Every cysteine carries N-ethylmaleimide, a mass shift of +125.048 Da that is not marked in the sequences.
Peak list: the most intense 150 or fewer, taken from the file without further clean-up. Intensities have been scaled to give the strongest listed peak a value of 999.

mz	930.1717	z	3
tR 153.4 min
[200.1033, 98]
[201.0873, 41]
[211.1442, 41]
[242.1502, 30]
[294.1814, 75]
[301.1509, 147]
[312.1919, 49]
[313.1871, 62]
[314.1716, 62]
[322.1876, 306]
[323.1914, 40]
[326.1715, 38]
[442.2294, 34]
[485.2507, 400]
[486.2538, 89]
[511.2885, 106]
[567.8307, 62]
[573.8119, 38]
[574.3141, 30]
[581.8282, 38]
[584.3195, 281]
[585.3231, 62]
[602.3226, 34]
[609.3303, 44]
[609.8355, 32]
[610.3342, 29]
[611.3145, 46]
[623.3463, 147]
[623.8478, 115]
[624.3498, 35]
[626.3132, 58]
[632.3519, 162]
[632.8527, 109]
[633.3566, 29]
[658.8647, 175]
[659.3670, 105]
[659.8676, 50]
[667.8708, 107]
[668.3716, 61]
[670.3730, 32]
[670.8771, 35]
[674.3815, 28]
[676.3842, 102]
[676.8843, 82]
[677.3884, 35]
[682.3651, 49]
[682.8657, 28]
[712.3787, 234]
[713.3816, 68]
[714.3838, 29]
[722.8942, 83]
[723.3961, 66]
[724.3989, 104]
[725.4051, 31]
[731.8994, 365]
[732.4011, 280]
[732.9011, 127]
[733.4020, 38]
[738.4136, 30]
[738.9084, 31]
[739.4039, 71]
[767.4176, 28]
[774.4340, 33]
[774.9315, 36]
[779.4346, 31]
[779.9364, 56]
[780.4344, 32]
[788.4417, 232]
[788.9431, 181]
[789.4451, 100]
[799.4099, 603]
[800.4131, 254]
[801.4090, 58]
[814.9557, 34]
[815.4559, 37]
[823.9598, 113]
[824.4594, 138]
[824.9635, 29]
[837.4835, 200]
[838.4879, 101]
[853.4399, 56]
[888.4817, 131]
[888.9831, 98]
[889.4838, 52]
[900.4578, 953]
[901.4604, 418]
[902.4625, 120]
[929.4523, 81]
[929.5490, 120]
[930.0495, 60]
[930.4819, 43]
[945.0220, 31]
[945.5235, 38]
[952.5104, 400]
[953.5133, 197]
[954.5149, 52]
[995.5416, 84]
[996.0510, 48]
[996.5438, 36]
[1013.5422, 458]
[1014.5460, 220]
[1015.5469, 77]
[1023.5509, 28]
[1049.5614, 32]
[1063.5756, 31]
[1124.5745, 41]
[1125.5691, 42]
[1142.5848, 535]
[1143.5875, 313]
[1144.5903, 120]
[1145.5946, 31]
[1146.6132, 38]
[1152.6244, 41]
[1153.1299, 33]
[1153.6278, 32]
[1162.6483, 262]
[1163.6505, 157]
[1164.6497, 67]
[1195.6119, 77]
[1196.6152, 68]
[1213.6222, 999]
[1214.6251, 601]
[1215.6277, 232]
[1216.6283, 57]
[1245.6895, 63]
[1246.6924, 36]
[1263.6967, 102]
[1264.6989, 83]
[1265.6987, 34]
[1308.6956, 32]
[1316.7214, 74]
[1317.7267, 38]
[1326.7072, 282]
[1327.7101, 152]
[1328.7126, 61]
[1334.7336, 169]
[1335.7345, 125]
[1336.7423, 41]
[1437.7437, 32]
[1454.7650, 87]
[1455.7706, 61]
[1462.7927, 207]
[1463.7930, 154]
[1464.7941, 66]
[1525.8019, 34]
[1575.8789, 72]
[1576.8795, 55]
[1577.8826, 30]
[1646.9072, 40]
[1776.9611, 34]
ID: VSSSIHLIDPLTAQIAELTSQVYFR
Estimated probability: 99%
Modified residues: none
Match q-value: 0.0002
Organism: Drosophila melanogaster
Assignments: y2 = 322.19, y3 = 485.25, y4 = 584.32, y5 = 712.38, y6 = 799.41, y7 = 900.46, y8 = 1013.54, y9 = 1142.58, y10 = 1213.62, y11 = 1326.71, y12 = 1454.77, y13 = 1525.80, b6 = 611.31, b7 = 724.40, b8 = 837.48, b9 = 952.51, b10 = 1049.56, b11 = 1162.65, b11^2 = 581.83, b12 = 1263.70, b12^2 = 632.35, b13 = 1334.73, b13^2 = 667.87, b14 = 1462.79, b14^2 = 731.90, b15 = 1575.88, b15^2 = 788.44, b16 = 1646.91, b16^2 = 823.96, b17^2 = 888.48, b18^2 = 945.02, b19^2 = 995.54, b22^2 = 1152.62, y9-H2O = 1124.57, y10-H2O = 1195.61, y11-H2O = 1308.70, y12-NH3 = 1437.74, b12-H2O = 1245.69, b12-H2O^2 = 623.35, b13-H2O = 1316.72, b13-H2O^2 = 658.86, b14-H2O^2 = 722.89, b15-H2O^2 = 779.43, b16-H2O^2 = 814.96, internal-AQ = 200.10, internal-AE = 201.09, internal-PL = 211.14, internal-QI = 242.15, internal-PLT-H2O = 294.18, internal-TAQ = 301.15, internal-PLT = 312.19, internal-AQI = 313.19, internal-IAE = 314.17, internal-IDP = 326.17, internal-QIAE = 442.23, internal-PLTAQ = 511.29, y2 M+1 = 323.19, y3 M+1 = 486.25, y4 M+1 = 585.32, b12-H2O^2 M+1 = 623.85, b12-H2O^2 M+2 = 624.35, b12^2 M+1 = 632.85, b12^2 M+2 = 633.36, b13-H2O^2 M+1 = 659.37, b13-H2O^2 M+2 = 659.87, b13^2 M+1 = 668.37, y5 M+1 = 713.38, y5 M+2 = 714.38, b14-H2O^2 M+1 = 723.40, b7 M+1 = 725.41, b14^2 M+1 = 732.40, b14^2 M+2 = 732.90, b14^2 M+3 = 733.40, b15-H2O^2 M+1 = 779.94, b15-H2O^2 M+2 = 780.43, b15^2 M+1 = 788.94, b15^2 M+2 = 789.45, y6 M+1 = 800.41, b16-H2O^2 M+1 = 815.46, b16^2 M+1 = 824.46, b16^2 M+2 = 824.96, b8 M+1 = 838.49, b17^2 M+1 = 888.98, b17^2 M+2 = 889.48, y7 M+1 = 901.46, y7 M+2 = 902.46, b18^2 M+1 = 945.52, b9 M+1 = 953.51, b9 M+2 = 954.51, b19^2 M+1 = 996.05, b19^2 M+2 = 996.54, y8 M+1 = 1014.55, y8 M+2 = 1015.55, y9-H2O M+1 = 1125.57, y9 M+1 = 1143.59, y9 M+2 = 1144.59, y9 M+3 = 1145.59, b22^2 M+1 = 1153.13, b22^2 M+2 = 1153.63, b11 M+1 = 1163.65, b11 M+2 = 1164.65, y10-H2O M+1 = 1196.62, y10 M+1 = 1214.63, y10 M+2 = 1215.63, y10 M+3 = 1216.63, b12-H2O M+1 = 1246.69, b12 M+1 = 1264.70, b12 M+2 = 1265.70, b13-H2O M+1 = 1317.73, y11 M+1 = 1327.71, y11 M+2 = 1328.71, b13 M+1 = 1335.73, b13 M+2 = 1336.74, y12 M+1 = 1455.77, b14 M+1 = 1463.79, b14 M+2 = 1464.79, b15 M+1 = 1576.88, b15 M+2 = 1577.88

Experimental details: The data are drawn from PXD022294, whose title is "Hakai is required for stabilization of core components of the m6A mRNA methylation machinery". Sample organism: Drosophila melanogaster. Experimental condition: strain: S2R+; material: cells; silac mix: Hakai knockdown (heavy) vs lacZ control knockdown (light), forward. Peptides were produced with trypsin as the protease. Data were collected with HCD fragmentation on Q Exactive Plus.